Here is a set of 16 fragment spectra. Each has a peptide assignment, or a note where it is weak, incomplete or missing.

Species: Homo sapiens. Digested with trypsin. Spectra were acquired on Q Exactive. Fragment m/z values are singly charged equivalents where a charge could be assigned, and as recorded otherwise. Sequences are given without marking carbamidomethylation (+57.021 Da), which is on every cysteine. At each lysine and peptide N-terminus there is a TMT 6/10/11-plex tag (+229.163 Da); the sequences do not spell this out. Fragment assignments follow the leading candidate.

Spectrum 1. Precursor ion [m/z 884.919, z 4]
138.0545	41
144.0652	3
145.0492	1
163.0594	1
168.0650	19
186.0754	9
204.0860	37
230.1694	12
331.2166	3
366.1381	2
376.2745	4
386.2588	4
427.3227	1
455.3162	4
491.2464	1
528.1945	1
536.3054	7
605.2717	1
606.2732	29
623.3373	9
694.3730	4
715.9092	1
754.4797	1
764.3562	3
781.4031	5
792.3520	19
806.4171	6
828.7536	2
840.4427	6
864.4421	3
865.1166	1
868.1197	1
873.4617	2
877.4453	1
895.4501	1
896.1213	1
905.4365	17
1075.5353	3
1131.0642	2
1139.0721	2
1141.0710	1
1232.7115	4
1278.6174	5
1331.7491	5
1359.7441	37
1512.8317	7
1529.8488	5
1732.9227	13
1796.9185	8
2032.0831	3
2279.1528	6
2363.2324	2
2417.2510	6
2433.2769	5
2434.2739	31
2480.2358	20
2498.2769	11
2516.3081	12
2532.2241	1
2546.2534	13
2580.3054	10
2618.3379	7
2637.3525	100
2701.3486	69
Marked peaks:
y1+ +K 376.2745
y2+ +C 536.3054
y3+ +S 623.3373
y4+ +A 694.3730
y5+ +S 781.4031
b1+ +T 331.2166
b2+ +C 491.2464
b3+ +D 606.2732
b4+ +W 792.3520
b5+ +L 905.4365
b7+ +PK 1359.7441
y6-CH4SO+ 864.4421
y10-CH4SO+ 1529.8488
y14-H2O++ 1075.5353
a4+ 764.3562
a5+ 877.4453
a7+ 1331.7491
ox HexNAc fragment 138.0545
ox HexNAc fragment 144.0652
ox HexNAc-2H2O 168.0650
ox HexNAc-H2O 186.0754
ox HexNAc 204.0860
ox HexHexNAc 366.1381
ox Hex2HexNAc 528.1945
Y0+ 2498.2769
Y1+ 2701.3486
int. PK-CO 427.3227
int. PK 455.3162
int. WLPK 754.4797
tag ion 230.1694
Proposed sequence: TCDWLPKPNM[Oxidation]SASCK plus an N-glycan near 1038 Da; its composition is open - 0.90

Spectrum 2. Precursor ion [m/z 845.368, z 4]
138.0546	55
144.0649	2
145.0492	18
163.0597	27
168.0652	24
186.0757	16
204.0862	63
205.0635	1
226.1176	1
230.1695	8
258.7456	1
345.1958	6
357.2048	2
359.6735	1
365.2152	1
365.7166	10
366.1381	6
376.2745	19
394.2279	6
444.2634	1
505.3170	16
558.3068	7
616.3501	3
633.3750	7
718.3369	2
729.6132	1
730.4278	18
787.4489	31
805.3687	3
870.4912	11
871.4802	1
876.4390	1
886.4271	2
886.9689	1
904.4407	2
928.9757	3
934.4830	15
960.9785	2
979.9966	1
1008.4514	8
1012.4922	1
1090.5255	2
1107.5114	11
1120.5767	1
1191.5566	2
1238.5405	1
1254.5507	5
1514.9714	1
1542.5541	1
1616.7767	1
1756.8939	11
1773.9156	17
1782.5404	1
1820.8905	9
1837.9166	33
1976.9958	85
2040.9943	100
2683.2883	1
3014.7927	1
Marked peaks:
y1+ +K 376.2745
y2+ +E 505.3170
y3+ +Q 633.3750
y4+ +P 730.4278
y4++ 365.7166
y5+ +G 787.4489
y5++ 394.2279
y6+ +M[Oxidation] 934.4830
y8+ +SV 1120.5767
b1+ +D 345.1958
b2+ +V 444.2634
b3+ +N 558.3068
b4+ +C 718.3369
b5+ +S 805.3687
b6+ +V 904.4407
y3-NH3+ 616.3501
y4-NH3++ 357.2048
y6-CH4SO+ 870.4912
b6-H2O+ 886.4271
a6+ 876.4390
ox HexNAc fragment 138.0546
ox HexNAc fragment 144.0649
ox HexNAc-2H2O 168.0652
ox HexNAc-H2O 186.0757
ox HexNAc 204.0862
ox HexHexNAc 366.1381
Y0+ 1837.9166
Y1+ 2040.9943
int. M[Oxidation]G 205.0635
int. PQ 226.1176
tag ion 230.1695
Proposed sequence: DVN[Glycan:HexNAc2Hex7]CSVM[Oxidation]GPQEK - 0.90
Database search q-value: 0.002
Residues whose order the peaks leave open: none

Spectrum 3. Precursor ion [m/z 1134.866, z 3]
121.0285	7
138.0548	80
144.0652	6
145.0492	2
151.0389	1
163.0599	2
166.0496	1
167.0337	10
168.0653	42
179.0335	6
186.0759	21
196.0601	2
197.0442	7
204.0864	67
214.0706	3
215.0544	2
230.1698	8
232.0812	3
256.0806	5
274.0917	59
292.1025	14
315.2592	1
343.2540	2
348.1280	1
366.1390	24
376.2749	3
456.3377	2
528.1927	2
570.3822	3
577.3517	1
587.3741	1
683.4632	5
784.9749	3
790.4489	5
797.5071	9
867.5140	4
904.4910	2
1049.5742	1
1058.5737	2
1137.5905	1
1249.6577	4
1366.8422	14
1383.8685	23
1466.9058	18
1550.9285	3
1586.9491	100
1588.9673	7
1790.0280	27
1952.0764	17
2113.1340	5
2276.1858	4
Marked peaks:
y1+ +K 376.2749
y3+ +PN 587.3741
b1+ +L 343.2540
b2+ +L 456.3377
b3+ +N 570.3822
b4+ +I 683.4632
b5+ +N 797.5071
a1+ 315.2592
ox HexNAc fragment 138.0548
ox HexNAc fragment 144.0652
ox HexNAc-2H2O 168.0653
ox HexNAc-H2O 186.0759
ox HexNAc 204.0864
ox NeuAc-H2O 274.0917
ox NeuAc 292.1025
ox HexHexNAc 366.1390
ox Hex2HexNAc 528.1927
Y0+ 1383.8685
Y1+ 1586.9491
Y2+ 1790.0280
Y3+ 1952.0764
Y5+ 2276.1858
tag ion 230.1698
Proposed sequence: LLNINPNK plus an N-glycan near 2019 Da; its composition is open - 0.90

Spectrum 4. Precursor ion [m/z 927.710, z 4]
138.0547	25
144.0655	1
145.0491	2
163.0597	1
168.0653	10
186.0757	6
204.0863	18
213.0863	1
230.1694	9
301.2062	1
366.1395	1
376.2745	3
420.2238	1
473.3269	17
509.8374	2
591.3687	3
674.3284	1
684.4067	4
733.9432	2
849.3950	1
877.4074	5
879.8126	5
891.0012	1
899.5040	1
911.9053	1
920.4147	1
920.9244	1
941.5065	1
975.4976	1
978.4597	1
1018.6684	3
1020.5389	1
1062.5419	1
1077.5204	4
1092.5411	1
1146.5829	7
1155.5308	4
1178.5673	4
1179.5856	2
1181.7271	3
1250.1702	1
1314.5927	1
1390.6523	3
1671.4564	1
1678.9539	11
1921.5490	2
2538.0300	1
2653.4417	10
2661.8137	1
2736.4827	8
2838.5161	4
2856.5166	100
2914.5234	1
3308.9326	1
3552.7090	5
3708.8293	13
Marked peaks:
y1+ +K 376.2745
y2+ +P 473.3269
y5+ +TSK 1018.6684
y5++ 509.8374
y6+ +Y 1181.7271
y6++ 591.3687
y7++ +W 684.4067
y8++ +V 733.9432
y10+ +PD 1678.9539
b4+ 674.3284
b7+ +TVT 975.4976
ox HexNAc fragment 138.0547
ox HexNAc fragment 144.0655
ox HexNAc-2H2O 168.0653
ox HexNAc-H2O 186.0757
ox HexNAc 204.0863
ox HexHexNAc 366.1395
Y2+++ 1020.5389
Y0+ 2653.4417
Y1+ 2856.5166
int. PD 213.0863
tag ion 230.1694
Proposed sequence: SQN[Glycan:HexNAc2Hex4]DTVTPDVWYTSKPK - 0.90
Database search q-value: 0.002
Residues whose order the peaks leave open: S1-D4, T5-T7, P8-D9, T13-K15

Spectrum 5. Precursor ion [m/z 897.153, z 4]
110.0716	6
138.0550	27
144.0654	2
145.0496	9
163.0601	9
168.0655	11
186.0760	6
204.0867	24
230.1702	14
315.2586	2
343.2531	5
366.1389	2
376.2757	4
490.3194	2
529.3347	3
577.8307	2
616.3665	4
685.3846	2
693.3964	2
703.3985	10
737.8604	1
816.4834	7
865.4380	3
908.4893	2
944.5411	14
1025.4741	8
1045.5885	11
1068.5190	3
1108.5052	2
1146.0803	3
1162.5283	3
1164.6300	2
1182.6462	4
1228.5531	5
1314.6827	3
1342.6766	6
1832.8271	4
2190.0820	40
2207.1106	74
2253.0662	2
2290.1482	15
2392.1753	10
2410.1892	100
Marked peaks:
y1+ +K 376.2757
y2+ +N 490.3194
y5+ +CSQ 865.4380
y6+ +C 1025.4741
y7+ +H 1162.5283
b1+ +L 343.2531
b2+ +W 529.3347
b3+ +S 616.3665
b4+ +S 703.3985
b5+ +L 816.4834
b6+ +Q 944.5411
b7+ +T 1045.5885
b8+ +H 1182.6462
b9+ +C 1342.6766
b4-H2O+ 685.3846
b8-H2O+ 1164.6300
a1+ 315.2586
a9+ 1314.6827
ox HexNAc fragment 138.0550
ox HexNAc fragment 144.0654
ox HexNAc-2H2O 168.0655
ox HexNAc-H2O 186.0760
ox HexNAc 204.0867
ox HexHexNAc 366.1389
Y0+ 2207.1106
Y1+ 2410.1892
imm(H) 110.0716
tag ion 230.1702
Proposed sequence: LWSSLQTHCCSQN[Glycan:HexNAc2Hex6]K - 0.90
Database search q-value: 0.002
Residues whose order the peaks leave open: C10-Q12

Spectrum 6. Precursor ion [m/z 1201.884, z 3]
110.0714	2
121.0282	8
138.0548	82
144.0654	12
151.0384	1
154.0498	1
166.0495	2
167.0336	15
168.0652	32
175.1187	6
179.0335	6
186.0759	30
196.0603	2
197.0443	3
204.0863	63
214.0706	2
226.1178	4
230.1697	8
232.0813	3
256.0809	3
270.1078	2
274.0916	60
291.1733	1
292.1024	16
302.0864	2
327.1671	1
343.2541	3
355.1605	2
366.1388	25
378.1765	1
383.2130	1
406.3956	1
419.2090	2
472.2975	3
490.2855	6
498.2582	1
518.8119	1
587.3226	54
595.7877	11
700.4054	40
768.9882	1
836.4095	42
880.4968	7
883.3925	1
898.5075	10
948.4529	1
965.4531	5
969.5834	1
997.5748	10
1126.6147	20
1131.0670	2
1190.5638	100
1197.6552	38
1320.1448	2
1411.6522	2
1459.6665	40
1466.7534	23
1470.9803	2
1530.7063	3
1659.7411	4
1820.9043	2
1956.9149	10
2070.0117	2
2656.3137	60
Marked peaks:
y1+ +R 175.1187
y3+ +AH 383.2130
y7+ 836.4095
y8+ +E 965.4531
y10+ +PQ 1190.5638
y10++ 595.7877
y13+ +PGD 1459.6665
y14+ +A 1530.7063
y15+ +E 1659.7411
y18+ +PTV 1956.9149
y19+ +L 2070.0117
b1+ +L 343.2541
b2+ +E 472.2975
b3+ +D 587.3226
b4+ +L 700.4054
b6+ +PT 898.5075
b7+ +V 997.5748
b8+ +E 1126.6147
b9+ +A 1197.6552
b12+ +PGD 1466.7534
b15+ +PQE 1820.9043
b6-H2O+ 880.4968
a7+ 969.5834
ox HexNAc fragment 138.0548
ox HexNAc fragment 144.0654
ox HexNAc-2H2O 168.0652
ox HexNAc-H2O 186.0759
ox HexNAc 204.0863
ox NeuAc-H2O 274.0916
ox NeuAc 292.1024
ox HexHexNAc 366.1388
Y0+ 2656.3137
int. PQ 226.1178
int. PGD 270.1078
int. PQE 355.1605
int. PTVEA 498.2582
imm(H) 110.0714
tag ion 230.1697
Proposed sequence: LEDLPT[Glycan:O-HexNAc1Hex1NeuAc2]VEAPGDPQEPQNNAHR - 0.90
Residues whose order the peaks leave open: P5-T6, P10-D12, P13-Q14, P16-N19, A20-H21

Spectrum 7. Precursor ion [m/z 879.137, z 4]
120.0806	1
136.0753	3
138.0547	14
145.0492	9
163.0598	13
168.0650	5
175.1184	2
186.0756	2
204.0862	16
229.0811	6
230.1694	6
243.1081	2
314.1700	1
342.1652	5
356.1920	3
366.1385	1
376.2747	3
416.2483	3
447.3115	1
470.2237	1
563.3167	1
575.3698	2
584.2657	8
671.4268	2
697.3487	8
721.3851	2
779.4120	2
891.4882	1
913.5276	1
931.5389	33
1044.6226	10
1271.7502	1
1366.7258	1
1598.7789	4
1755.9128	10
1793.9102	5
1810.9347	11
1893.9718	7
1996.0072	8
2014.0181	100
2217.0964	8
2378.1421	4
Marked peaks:
y1+ +R 175.1184
b1+ +W 416.2483
b2+ +F 563.3167
b4+ +SA 721.3851
b6+ +GL 891.4882
ox HexNAc fragment 138.0547
ox HexNAc-2H2O 168.0650
ox HexNAc-H2O 186.0756
ox HexNAc 204.0862
ox HexHexNAc 366.1385
Y0+ 1810.9347
Y1+ 2014.0181
Y2+ 2217.0964
imm(F) 120.0806
tag ion 230.1694
Proposed sequence: WFSAGLASN[Glycan:HexNAc2Hex8]SSWLR - 0.90
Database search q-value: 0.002
Residues whose order the peaks leave open: S3-A4, G5-L6, A7-L13

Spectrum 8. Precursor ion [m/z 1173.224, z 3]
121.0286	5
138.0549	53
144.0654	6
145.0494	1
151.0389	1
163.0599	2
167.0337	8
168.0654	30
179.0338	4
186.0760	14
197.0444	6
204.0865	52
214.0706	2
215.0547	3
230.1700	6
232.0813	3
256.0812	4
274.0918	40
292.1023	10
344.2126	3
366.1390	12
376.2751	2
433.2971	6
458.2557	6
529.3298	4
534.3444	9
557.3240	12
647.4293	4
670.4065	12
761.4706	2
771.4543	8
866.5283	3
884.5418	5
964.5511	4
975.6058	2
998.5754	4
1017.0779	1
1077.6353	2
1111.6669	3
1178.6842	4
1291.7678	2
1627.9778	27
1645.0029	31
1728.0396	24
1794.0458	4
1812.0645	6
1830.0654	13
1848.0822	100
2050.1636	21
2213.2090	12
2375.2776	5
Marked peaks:
y1+ +K 376.2751
y2+ +G 433.2971
y3+ +T 534.3444
y4+ +I 647.4293
y5+ +N 761.4706
y7+ +TL 975.6058
b1+ +N 344.2126
b2+ +N 458.2557
b3+ +V 557.3240
b4+ +I 670.4065
b5+ +T 771.4543
b6+ +L 884.5418
b7+ +N 998.5754
b8+ +I 1111.6669
b6-H2O+ 866.5283
a3+ 529.3298
ox HexNAc fragment 138.0549
ox HexNAc fragment 144.0654
ox HexNAc-2H2O 168.0654
ox HexNAc-H2O 186.0760
ox HexNAc 204.0865
ox NeuAc-H2O 274.0918
ox NeuAc 292.1023
ox HexHexNAc 366.1390
Y0+ 1645.0029
Y1+ 1848.0822
Y3+ 2213.2090
Y4+ 2375.2776
tag ion 230.1700
Proposed sequence: NNVITLN[Glycan:HexNAc3Hex6NeuAc1]ITGK - 0.90
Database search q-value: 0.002
Residues whose order the peaks leave open: none

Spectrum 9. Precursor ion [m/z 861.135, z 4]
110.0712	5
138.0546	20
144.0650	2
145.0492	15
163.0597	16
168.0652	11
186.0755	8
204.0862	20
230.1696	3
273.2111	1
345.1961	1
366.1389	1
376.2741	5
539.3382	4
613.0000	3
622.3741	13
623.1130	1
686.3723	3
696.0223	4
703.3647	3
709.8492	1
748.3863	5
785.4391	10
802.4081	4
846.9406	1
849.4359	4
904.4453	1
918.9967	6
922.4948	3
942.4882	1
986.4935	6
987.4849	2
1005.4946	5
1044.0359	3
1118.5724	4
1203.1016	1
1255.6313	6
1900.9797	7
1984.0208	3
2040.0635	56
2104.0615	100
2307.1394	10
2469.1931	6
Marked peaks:
y1+ +K 376.2741
y2+ +Y 539.3382
y3+ +M[Oxidation] 686.3723
y4+ +Y 849.4359
y5+ +H 986.4935
b1+ +D 345.1961
b5+ 802.4081
y3-CH4SO+ 622.3741
y4-CH4SO+ 785.4391
y5-CH4SO+ 922.4948
ox HexNAc fragment 138.0546
ox HexNAc fragment 144.0650
ox HexNAc-2H2O 168.0652
ox HexNAc-H2O 186.0755
ox HexNAc 204.0862
ox HexHexNAc 366.1389
Y0+ 1900.9797
Y1+ 2104.0615
Y2+ 2307.1394
Y3+ 2469.1931
imm(H) 110.0712
tag ion 230.1696
Proposed sequence: DLN[Glycan:HexNAc2Hex7]ETIHYM[Oxidation]YK - 0.90
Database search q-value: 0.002
Residues whose order the peaks leave open: L2-T5

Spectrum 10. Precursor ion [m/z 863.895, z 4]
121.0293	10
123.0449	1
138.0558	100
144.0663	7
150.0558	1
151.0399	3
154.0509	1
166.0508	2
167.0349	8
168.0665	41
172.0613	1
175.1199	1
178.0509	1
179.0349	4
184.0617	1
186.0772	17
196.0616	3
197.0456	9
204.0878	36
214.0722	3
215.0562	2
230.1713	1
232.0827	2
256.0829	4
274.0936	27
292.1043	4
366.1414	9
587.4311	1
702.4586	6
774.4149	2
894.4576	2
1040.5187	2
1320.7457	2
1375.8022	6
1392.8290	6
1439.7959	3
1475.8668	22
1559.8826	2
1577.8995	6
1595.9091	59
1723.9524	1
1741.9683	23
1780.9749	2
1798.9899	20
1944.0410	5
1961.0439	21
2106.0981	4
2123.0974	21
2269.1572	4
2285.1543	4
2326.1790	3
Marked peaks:
y1+ +R 175.1199
b1+ +K 587.4311
b2+ +D 702.4586
ox HexNAc fragment 138.0558
ox HexNAc fragment 144.0663
ox HexNAc-2H2O 168.0665
ox HexNAc-H2O 186.0772
ox HexNAc 204.0878
ox NeuAc-H2O 274.0936
ox NeuAc 292.1043
ox HexHexNAc 366.1414
Y0+ 1392.8290
Y1+ 1595.9091
Y1+Fuc+ 1741.9683
Y2+ 1798.9899
Y3+ 1961.0439
Y4+ 2123.0974
Y5+ 2285.1543
tag ion 230.1713
Proposed sequence: KDN[Glycan:HexNAc4Hex5Fuc1NeuAc1]TTVTR - 0.90
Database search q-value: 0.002
Residues whose order the peaks leave open: N3-T7

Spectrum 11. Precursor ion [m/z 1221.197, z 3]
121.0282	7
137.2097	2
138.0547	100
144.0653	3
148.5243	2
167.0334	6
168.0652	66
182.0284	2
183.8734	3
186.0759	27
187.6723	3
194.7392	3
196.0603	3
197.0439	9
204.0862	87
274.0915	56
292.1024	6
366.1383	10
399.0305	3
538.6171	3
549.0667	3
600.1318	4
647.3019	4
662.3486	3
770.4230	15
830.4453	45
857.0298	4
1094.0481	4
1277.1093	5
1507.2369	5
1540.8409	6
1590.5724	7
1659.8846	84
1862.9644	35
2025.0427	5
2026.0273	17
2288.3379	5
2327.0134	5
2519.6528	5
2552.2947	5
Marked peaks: no assignments
Proposed sequence: no reliable match

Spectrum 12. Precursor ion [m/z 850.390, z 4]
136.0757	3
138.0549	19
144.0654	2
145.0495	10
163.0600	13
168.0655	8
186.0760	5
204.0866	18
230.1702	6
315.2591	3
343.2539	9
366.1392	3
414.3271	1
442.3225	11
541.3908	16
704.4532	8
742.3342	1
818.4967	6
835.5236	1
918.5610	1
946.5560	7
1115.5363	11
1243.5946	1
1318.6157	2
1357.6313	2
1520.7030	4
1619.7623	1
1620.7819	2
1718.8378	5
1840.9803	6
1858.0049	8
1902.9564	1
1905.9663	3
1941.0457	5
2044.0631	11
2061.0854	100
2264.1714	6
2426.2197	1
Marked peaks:
b1+ +I 343.2539
b2+ +V 442.3225
b3+ +V 541.3908
b4+ +Y 704.4532
b5+ +N 818.4967
b6+ +Q 946.5560
a1+ 315.2591
a2+ 414.3271
a6+ 918.5610
ox HexNAc fragment 138.0549
ox HexNAc fragment 144.0654
ox HexNAc-2H2O 168.0655
ox HexNAc-H2O 186.0760
ox HexNAc 204.0866
ox HexHexNAc 366.1392
Y0+ 1858.0049
Y1+ 2061.0854
Y2+ 2264.1714
Y3+ 2426.2197
imm(Y) 136.0757
tag ion 230.1702
Proposed sequence: IVVYNQPYIN[Glycan:HexNAc2Hex7]YSR - 0.90
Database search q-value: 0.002
Residues whose order the peaks leave open: P7-R13

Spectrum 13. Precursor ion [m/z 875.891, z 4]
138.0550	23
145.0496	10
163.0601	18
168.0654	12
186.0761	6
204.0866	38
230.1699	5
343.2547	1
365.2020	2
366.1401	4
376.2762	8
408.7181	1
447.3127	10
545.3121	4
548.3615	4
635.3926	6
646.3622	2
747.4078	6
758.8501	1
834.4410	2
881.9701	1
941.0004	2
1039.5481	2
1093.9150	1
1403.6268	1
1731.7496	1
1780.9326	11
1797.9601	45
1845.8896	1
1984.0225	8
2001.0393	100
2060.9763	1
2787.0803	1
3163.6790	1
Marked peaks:
y1+ +K 376.2762
y2+ +A 447.3127
y3+ +T 548.3615
y4+ +S 635.3926
b1+ +L 343.2547
b3+ +SD 545.3121
b4+ +T 646.3622
b5+ +T 747.4078
b6+ +S 834.4410
ox HexNAc fragment 138.0550
ox HexNAc-2H2O 168.0654
ox HexNAc-H2O 186.0761
ox HexNAc 204.0866
ox HexHexNAc 366.1401
Y0+ 1797.9601
Y1+ 2001.0393
tag ion 230.1699
Proposed sequence: LSDTTSQSN[Glycan:HexNAc2Hex8]STAK - 0.90
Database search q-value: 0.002
Residues whose order the peaks leave open: S2-D3, Q7-N9

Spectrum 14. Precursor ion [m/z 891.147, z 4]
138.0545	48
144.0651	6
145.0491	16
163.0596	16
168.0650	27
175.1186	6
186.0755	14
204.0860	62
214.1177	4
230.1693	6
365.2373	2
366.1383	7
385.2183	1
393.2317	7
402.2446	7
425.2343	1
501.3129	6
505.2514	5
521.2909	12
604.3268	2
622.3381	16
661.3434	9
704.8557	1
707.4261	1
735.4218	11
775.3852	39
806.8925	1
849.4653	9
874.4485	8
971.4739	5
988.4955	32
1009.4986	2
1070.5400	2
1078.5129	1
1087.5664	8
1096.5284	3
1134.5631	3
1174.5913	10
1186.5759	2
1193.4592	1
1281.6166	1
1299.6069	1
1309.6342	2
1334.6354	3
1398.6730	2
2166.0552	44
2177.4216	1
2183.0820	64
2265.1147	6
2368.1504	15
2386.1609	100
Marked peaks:
y1+ +R 175.1186
y3+ +NI 402.2446
y4+ +V 501.3129
y5+ +C 661.3434
y6+ +N 775.3852
y7+ +V 874.4485
y8+ +N 988.4955
y9+ +V 1087.5664
y10+ +S 1174.5913
y11+ +C 1334.6354
b1+ +Y 393.2317
b2+ +Q 521.2909
b3+ +T 622.3381
b4+ +L 735.4218
b5+ +N 849.4653
b6+ +C 1009.4986
b7+ +S 1096.5284
b9+ +VN 1309.6342
y3-NH3+ 385.2183
y8-NH3+ 971.4739
y9-NH3+ 1070.5400
b3-H2O+ 604.3268
b7-H2O+ 1078.5129
a1+ 365.2373
a4+ 707.4261
ox HexNAc fragment 138.0545
ox HexNAc fragment 144.0651
ox HexNAc-2H2O 168.0650
ox HexNAc-H2O 186.0755
ox HexNAc 204.0860
ox HexHexNAc 366.1383
Y0+ 2183.0820
Y1+ 2386.1609
int. VN 214.1177
tag ion 230.1693
Proposed sequence: YQTLN[Glycan:HexNAc2Hex6]CSVNVNCVNIR - 0.90
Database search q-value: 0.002
Residues whose order the peaks leave open: N14-I15

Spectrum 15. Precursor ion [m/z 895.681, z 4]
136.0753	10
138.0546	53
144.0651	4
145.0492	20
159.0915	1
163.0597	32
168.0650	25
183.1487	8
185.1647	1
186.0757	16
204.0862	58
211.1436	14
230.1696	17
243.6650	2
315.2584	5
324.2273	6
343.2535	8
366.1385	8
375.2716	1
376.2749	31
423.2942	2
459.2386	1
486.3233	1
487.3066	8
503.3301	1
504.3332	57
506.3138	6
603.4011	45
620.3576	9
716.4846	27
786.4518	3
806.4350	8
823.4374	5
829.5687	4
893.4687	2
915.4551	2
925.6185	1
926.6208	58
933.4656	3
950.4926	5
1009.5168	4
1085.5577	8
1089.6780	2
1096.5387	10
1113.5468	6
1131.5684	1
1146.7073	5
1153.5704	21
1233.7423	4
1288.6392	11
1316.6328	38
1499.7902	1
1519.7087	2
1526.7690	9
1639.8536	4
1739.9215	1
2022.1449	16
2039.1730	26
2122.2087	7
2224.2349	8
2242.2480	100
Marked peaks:
y1+ +K 376.2749
y2+ +Q 504.3332
y3+ +V 603.4011
y4+ +L 716.4846
y5+ +L 829.5687
y6+ +P 926.6208
y7+ +Y 1089.6780
y8+ +G 1146.7073
y9+ +S 1233.7423
b1+ +I 343.2535
b2+ +Y 506.3138
b3+ +N 620.3576
b4+ +W 806.4350
b5+ +S 893.4687
b6+ +G 950.4926
b7+ +Y 1113.5468
y2-H2O+ 486.3233
y2-NH3+ 487.3066
b6-NH3+ 933.4656
a1+ 315.2584
a7+ 1085.5577
ox HexNAc fragment 138.0546
ox HexNAc fragment 144.0651
ox HexNAc-2H2O 168.0650
ox HexNAc-H2O 186.0757
ox HexNAc 204.0862
ox HexHexNAc 366.1385
Y0+ 2039.1730
Y1+ 2242.2480
int. PL-CO 183.1487
int. PL 211.1436
int. PLL 324.2273
int. PLLV 423.2942
imm(Y) 136.0753
imm(W) 159.0915
tag ion 230.1696
Proposed sequence: IYN[Glycan:HexNAc2Hex7]WSGYPLLVQK - 0.90
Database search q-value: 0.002
Residues whose order the peaks leave open: none

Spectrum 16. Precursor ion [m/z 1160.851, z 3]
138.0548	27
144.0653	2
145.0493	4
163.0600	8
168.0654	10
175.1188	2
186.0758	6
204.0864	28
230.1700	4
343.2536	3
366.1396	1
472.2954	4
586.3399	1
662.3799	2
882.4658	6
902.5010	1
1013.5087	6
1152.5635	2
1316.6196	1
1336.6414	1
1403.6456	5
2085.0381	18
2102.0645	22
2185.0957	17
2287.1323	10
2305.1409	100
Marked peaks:
y1+ +R 175.1188
y6+ 662.3799
y8+ +GY 882.4658
y9+ +M 1013.5087
y12+ +SSE 1316.6196
y13+ +S 1403.6456
b1+ +L 343.2536
b2+ +E 472.2954
b3+ +N 586.3399
ox HexNAc fragment 138.0548
ox HexNAc fragment 144.0653
ox HexNAc-2H2O 168.0654
ox HexNAc-H2O 186.0758
ox HexNAc 204.0864
ox HexHexNAc 366.1396
Y0+ 2102.0645
Y1+ 2305.1409
tag ion 230.1700
Proposed sequence: LEN[Glycan:HexNAc2Hex6]LSSSEMGYTATLTR - 0.90
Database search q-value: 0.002
Residues whose order the peaks leave open: S6-E8, G10-Y11, T12-T16